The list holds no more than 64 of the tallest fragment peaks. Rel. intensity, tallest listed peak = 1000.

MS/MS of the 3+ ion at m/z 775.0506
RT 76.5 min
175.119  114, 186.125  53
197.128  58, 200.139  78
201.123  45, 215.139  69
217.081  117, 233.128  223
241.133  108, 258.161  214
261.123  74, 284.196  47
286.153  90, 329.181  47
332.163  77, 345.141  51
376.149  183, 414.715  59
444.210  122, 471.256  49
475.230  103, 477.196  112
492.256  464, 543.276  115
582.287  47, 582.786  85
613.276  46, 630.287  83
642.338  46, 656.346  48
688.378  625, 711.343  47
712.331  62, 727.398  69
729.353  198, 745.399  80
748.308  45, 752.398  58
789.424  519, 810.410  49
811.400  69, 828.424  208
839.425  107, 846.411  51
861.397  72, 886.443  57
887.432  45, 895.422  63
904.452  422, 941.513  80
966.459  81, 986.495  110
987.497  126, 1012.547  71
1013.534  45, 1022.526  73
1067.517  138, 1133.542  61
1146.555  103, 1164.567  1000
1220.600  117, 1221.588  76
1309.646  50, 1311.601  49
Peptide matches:
#1 WVDTQVVLAM(ox)PYDTPVPGYR [99%]
Precursor error: -2.4 ppm
Backbone bonds with an ion: 13 of 19
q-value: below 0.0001
Residues whose order the peaks leave open: W1-V2, D3-Q5, P15-V16, P17-Y19
What each peak is: y1 (175.119) | internal-PV (197.128) | internal-DT (217.081) | internal-PY-CO (233.128) | a2 (258.161) | internal-PY (261.123) | internal-VLA (284.196) | b2 (286.153) | internal-TQV (329.181) | internal-LAM(ox) (332.163) | internal-DTQ (345.141) | internal-PYD (376.149) | internal-VDTQ (444.210) | y4-NH3 (475.230) | internal-PYDT (477.196) | y4 (492.256) | y10^2 (582.786) | b5 (630.287) | y6 (688.378) | b6-H2O (711.343) | b6-NH3 (712.331) | b6 (729.353) | y7 (789.424) | b7-H2O (810.410) | b7-NH3 (811.400) | b7 (828.424) | y8-H2O (886.443) | y8-NH3 (887.432) | y8 (904.452) | b8 (941.513) | b9 (1012.547) | y9 (1067.517) | y10-H2O (1146.555) | y10 (1164.567) | y11 (1311.601)

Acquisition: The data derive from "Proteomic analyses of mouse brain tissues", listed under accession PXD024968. Sample organism: Mus musculus. Protease used: trypsin. Mass spectrometer Q Exactive HF, fragmentation HCD.